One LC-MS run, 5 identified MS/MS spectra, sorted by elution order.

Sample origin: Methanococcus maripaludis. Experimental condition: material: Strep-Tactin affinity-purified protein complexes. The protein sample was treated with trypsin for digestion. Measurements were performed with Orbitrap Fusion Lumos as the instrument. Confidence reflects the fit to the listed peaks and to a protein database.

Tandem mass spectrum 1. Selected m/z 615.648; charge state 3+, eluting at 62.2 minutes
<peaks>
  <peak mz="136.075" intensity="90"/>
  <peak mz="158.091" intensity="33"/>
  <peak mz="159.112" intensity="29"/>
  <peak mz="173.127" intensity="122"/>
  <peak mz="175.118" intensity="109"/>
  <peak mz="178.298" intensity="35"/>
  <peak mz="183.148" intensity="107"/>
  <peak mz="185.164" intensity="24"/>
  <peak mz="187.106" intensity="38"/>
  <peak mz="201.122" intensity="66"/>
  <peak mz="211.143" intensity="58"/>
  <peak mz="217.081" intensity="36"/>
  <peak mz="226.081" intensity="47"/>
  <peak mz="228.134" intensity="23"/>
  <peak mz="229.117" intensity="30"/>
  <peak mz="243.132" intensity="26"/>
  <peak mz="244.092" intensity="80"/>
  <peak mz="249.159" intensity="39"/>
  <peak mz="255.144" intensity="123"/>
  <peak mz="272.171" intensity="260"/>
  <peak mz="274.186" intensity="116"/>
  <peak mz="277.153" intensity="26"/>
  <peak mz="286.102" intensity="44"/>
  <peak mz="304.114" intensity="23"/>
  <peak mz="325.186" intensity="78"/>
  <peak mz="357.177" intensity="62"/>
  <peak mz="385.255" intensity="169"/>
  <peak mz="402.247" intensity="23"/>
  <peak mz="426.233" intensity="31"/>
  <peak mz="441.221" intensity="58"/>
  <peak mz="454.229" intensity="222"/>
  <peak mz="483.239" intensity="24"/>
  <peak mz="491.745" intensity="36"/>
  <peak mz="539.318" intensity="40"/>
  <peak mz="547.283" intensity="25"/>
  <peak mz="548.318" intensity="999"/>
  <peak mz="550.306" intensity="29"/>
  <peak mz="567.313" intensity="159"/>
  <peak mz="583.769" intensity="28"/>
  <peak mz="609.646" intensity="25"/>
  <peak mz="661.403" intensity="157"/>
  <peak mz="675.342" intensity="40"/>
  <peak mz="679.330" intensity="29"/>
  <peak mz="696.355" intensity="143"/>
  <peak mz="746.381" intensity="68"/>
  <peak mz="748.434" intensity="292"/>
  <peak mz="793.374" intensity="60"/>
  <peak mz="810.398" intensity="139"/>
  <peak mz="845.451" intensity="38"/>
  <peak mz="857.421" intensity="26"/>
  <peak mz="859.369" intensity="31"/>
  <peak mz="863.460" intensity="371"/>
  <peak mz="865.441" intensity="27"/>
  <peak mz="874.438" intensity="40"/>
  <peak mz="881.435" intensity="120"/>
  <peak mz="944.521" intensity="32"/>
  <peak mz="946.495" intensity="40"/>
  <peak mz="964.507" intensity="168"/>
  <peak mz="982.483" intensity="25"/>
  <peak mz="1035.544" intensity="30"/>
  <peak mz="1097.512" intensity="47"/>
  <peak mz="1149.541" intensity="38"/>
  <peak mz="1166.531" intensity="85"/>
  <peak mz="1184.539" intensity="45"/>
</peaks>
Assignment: PLNEIENATDSIYIPR, 99%
Protein's organism: Methanococcus maripaludis
Precursor neutral mass: 1843.922 Da
Explained peaks: 136.075 (Imm-Y), 158.091 (y1-NH3+), 173.127 (int(SI-CO)), 175.118 (y1+), 183.148 (a2+), 201.122 (int(SI)), 211.143 (b2+), 217.081 (int(TD)), 226.081 (int(NE-H2O)), 228.134 (int(LN)), 243.132 (int(EI)), 244.092 (int(NE)), 249.159 (int(IY-CO)), 255.144 (y2-NH3+), 272.171 (y2+), 277.153 (int(IY)), 286.102 (int(TDS-H2O)), 304.114 (int(TDS)), 325.186 (b3+), 357.177 (int(LNE)), 385.255 (y3+), 426.233 (a4+), 454.229 (b4+), 539.318 (a5+), 548.318 (y4+), 567.313 (b5+), 609.646 (parent-H2O+++), 661.403 (y5+), 679.330 (b6-NH3+), 696.355 (b6+), 748.434 (y6+), 793.374 (b7-NH3+), 810.398 (b7+), 845.451 (y7-H2O+), 863.460 (y7+), 865.441 (y15-H2O++), 874.438 (y15++), 881.435 (b8+), 946.495 (y8-H2O+), 964.507 (y8+), 982.483 (b9+), 1035.544 (y9+), 1097.512 (b10+), 1166.531 (b11-H2O+), 1184.539 (b11+)

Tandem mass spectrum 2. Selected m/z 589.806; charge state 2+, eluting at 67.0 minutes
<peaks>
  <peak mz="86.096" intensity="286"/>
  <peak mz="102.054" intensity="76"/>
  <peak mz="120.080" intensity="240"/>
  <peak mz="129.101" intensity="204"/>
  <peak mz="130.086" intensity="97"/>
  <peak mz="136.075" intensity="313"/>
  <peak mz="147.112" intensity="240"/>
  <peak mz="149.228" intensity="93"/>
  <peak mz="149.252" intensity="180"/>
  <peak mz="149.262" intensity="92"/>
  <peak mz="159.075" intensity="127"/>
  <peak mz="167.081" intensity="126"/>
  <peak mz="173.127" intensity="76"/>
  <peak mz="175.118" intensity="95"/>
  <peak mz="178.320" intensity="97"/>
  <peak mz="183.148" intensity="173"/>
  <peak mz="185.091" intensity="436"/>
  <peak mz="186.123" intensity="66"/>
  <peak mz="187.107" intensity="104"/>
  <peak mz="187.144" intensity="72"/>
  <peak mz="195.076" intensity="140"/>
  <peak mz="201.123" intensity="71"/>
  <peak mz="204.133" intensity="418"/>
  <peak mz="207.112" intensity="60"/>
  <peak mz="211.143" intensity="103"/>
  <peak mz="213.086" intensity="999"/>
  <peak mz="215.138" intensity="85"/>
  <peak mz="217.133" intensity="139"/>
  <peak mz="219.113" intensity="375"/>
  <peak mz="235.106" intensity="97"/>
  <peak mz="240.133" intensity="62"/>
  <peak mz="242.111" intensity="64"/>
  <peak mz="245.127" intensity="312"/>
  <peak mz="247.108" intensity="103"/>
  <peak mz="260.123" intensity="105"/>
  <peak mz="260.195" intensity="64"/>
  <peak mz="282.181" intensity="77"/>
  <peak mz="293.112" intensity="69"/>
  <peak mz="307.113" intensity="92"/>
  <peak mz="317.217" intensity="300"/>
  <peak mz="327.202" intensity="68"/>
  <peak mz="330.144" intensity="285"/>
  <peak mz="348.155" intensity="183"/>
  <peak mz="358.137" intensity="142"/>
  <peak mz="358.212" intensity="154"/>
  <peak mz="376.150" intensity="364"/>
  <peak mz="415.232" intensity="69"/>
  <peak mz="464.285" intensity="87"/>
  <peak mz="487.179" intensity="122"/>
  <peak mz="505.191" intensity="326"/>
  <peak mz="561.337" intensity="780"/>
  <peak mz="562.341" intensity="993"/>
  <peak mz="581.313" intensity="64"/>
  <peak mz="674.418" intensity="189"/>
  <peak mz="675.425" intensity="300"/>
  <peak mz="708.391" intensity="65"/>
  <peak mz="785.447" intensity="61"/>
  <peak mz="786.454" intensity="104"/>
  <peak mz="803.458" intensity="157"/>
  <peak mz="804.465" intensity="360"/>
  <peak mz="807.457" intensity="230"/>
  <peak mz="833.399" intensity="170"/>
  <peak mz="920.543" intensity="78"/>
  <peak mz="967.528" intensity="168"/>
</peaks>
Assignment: [Delta:H(2)C(2)]-EGYEIPFLGK, 85% or something else, 15%
Precursor neutral mass: 1177.597 Da
Explained peaks: 86.096 (Imm-L/I), 102.054 (Imm-E), 120.080 (Imm-F), 129.101 (y1-H2O+), 130.086 (y1-NH3+), 136.075 (Imm-Y), 147.112 (y1+), 183.148 (int(IP-CO)), 185.091 (a2+), 186.123 (y2-H2O+), 187.107 (y2-NH3+), 195.076 (b2-H2O+), 204.133 (y2+), 211.143 (int(IP)), 213.086 (b2+), 217.133 (int(PF-CO)), 245.127 (int(PF)), 293.112 (int(YE)), 317.217 (y3+), 348.155 (a3+), 358.137 (b3-H2O+), 358.212 (int(IPF)), 376.150 (b3+), 415.232 (int(PFLG)), 464.285 (y4+), 487.179 (b4-H2O+), 505.191 (b4+), 561.337 (y5+), 674.418 (y6+), 785.447 (y7-H2O+), 803.458 (y7+)

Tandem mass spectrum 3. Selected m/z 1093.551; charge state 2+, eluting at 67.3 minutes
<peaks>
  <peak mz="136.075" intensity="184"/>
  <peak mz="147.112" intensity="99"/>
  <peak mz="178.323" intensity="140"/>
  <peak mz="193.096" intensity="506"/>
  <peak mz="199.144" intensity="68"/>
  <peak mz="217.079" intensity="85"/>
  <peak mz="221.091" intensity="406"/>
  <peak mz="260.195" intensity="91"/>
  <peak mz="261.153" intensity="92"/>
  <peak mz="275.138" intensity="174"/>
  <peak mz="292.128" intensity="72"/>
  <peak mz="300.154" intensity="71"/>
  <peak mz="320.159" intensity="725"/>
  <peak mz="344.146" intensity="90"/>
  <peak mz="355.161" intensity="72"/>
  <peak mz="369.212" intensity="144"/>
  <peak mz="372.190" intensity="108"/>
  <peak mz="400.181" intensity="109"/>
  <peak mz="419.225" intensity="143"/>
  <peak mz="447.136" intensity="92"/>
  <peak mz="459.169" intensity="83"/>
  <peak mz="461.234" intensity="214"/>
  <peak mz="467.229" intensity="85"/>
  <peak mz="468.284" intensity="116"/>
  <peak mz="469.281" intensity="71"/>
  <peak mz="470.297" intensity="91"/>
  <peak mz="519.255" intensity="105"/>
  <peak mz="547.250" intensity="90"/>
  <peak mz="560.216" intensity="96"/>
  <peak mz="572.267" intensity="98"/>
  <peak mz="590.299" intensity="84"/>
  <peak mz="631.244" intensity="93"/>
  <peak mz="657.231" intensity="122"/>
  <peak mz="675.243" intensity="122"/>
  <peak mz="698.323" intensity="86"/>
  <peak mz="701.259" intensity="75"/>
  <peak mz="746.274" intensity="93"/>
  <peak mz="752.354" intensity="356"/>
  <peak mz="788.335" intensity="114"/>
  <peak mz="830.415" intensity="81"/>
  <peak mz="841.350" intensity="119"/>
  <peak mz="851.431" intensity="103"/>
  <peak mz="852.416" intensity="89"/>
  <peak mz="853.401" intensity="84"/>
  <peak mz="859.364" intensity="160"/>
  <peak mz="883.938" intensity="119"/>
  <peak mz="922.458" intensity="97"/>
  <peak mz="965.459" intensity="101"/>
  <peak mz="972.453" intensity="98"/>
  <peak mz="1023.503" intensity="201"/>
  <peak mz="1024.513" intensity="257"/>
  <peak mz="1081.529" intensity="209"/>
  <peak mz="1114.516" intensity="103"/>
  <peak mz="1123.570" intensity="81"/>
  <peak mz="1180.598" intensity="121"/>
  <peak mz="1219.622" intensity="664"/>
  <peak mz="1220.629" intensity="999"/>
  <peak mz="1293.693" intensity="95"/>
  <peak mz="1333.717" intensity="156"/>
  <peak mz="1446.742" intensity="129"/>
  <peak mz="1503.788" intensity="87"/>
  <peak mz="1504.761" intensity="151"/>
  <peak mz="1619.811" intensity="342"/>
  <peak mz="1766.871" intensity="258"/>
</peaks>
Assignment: GYIAYNGNLPVTAVYQAENK picked at isotope +1, 95%
Protein's organism: Methanococcus maripaludis
Precursor neutral mass: 2185.087 Da (M+1 peak)
Explained peaks: 136.075 (Imm-Y), 147.112 (y1+), 193.096 (a2+), 221.091 (b2+), 261.153 (y2+), 369.212 (int(PVTA)), 372.190 (y3-H2O+), 461.234 (y4+), 572.267 (y5-NH3+), 752.354 (y6+), 851.431 (y7+), 922.458 (y8+), 1023.503 (y9+), 1024.513 (y9+ isotope), 1219.622 (y11+), 1220.629 (y11+ isotope), 1446.742 (y13+), 1503.788 (y14+)

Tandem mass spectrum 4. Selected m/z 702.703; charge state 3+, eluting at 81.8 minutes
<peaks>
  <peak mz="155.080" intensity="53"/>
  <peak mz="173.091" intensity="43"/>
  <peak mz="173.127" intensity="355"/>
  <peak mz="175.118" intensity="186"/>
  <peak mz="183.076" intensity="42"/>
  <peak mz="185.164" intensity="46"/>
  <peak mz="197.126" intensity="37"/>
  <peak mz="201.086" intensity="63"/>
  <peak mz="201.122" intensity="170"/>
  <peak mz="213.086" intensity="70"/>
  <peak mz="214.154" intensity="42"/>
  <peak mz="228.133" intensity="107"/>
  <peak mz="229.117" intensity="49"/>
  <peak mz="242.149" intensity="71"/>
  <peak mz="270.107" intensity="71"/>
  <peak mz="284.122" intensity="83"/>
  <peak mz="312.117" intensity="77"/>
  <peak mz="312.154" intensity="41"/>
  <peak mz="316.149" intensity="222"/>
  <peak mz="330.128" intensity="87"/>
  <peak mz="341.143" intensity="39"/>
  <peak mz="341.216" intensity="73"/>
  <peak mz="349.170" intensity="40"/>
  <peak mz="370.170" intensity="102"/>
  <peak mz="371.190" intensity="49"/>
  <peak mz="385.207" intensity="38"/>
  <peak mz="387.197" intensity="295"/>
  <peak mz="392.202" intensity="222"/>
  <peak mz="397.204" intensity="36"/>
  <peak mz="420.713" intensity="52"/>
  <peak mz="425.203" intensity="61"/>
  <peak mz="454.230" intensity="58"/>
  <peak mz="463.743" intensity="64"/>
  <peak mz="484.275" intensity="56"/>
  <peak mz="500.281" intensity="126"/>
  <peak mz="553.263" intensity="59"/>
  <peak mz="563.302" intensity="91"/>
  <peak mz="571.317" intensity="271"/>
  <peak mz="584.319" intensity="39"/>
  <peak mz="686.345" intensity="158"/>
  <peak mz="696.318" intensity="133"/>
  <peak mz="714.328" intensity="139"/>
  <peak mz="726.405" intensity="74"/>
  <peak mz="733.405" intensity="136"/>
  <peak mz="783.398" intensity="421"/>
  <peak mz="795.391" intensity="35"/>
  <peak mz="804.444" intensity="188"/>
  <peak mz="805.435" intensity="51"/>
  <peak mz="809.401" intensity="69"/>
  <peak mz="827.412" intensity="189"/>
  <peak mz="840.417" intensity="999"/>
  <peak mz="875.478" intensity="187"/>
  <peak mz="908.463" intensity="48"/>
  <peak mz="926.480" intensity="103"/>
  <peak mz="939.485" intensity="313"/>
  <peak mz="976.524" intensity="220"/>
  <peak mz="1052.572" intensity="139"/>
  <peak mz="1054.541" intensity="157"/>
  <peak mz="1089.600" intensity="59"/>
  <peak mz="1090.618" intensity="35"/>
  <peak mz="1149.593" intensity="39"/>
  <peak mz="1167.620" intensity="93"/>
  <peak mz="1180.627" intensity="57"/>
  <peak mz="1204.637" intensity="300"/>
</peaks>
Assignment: EAELQE[Methyl]IVQLVGPDALPDR, 90%
Protein's organism: Methanococcus maripaludis
Precursor neutral mass: 2105.087 Da
Explained peaks: 155.080 (int(GP)), 173.091 (a2+), 175.118 (y1+), 183.076 (b2-H2O+), 201.086 (b2+), 213.086 (int(PD)), 214.154 (int(LQ-CO)), 228.133 (int(VQ)), 242.149 (int(LQ)), 270.107 (int(GPD)), 284.122 (int(PDA)), 312.117 (b3-H2O+), 330.128 (b3+), 341.143 (int(GPDA)), 341.216 (int(IVQ)), 370.170 (y3-NH3+), 371.190 (int(ELQ)), 385.207 (int(LQE[Methyl])), 387.197 (y3+), 392.202 (y7++), 397.204 (int(PDAL)), 420.713 (y8++), 425.203 (b4-H2O+), 484.275 (int(QE[Methyl]IV)), 500.281 (y4+), 553.263 (b5-H2O+), 571.317 (y5+), 686.345 (y6+), 696.318 (b6-H2O+), 714.328 (b6+), 783.398 (y7+), 809.401 (b7-H2O+), 827.412 (b7+), 840.417 (y8+), 908.463 (b8-H2O+), 926.480 (b8+), 939.485 (y9+), 1052.572 (y10+), 1054.541 (b9+), 1167.620 (b10+), 1180.627 (y11+)

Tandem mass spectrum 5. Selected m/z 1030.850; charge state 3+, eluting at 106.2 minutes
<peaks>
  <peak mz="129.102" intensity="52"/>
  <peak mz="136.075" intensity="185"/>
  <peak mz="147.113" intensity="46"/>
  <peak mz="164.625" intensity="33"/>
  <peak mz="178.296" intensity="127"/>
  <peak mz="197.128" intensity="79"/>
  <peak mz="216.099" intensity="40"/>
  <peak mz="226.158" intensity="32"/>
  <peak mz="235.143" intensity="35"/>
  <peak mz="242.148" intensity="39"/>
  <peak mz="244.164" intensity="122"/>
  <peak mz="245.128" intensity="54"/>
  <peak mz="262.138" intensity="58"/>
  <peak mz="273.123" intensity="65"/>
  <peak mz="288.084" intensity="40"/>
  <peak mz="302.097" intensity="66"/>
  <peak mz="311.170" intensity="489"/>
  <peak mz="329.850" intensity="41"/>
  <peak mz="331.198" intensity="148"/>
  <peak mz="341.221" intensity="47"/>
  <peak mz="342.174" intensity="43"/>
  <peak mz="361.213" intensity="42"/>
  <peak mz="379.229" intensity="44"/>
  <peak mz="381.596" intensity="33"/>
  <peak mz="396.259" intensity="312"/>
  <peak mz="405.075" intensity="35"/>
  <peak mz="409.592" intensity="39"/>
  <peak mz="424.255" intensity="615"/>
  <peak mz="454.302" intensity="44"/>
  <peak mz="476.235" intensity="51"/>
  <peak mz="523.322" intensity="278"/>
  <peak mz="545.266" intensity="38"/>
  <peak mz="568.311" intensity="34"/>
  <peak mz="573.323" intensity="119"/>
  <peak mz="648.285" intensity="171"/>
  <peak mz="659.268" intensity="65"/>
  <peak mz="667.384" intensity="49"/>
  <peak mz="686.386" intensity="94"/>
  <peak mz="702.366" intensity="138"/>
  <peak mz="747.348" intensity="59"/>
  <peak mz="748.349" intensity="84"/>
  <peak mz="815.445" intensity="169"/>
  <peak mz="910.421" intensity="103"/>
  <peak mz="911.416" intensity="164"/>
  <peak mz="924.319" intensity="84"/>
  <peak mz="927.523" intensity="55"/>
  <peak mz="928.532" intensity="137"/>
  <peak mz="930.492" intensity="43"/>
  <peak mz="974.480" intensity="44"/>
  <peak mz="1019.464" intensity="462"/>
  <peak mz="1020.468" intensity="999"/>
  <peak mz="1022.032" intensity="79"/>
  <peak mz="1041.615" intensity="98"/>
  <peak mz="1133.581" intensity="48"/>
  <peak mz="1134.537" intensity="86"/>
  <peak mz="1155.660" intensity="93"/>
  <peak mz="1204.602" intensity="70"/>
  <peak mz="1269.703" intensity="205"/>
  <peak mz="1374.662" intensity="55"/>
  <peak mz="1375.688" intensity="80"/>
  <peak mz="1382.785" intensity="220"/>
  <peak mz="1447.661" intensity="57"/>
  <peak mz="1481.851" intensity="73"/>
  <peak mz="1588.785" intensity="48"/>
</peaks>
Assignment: [Delta:H(2)C(2)]-LGNIVYESQDDADYVLNNLLIELESPK, 90%
Precursor neutral mass: 3089.528 Da
Explained peaks: 129.102 (y1-H2O+), 136.075 (Imm-Y), 147.113 (y1+), 197.128 (b2+), 216.099 (int(SQ)), 244.164 (y2+), 302.097 (int(DDA)), 311.170 (b3+), 331.198 (y3+), 342.174 (int(LNN)), 396.259 (a4+), 424.255 (b4+), 454.302 (int(NLLI)), 523.322 (b5+), 573.323 (y5+), 686.386 (b6+), 702.366 (y6+), 928.532 (y8+), 1041.615 (y9+), 1155.660 (y10+), 1269.703 (y11+), 1382.785 (y12+), 1481.851 (y13+)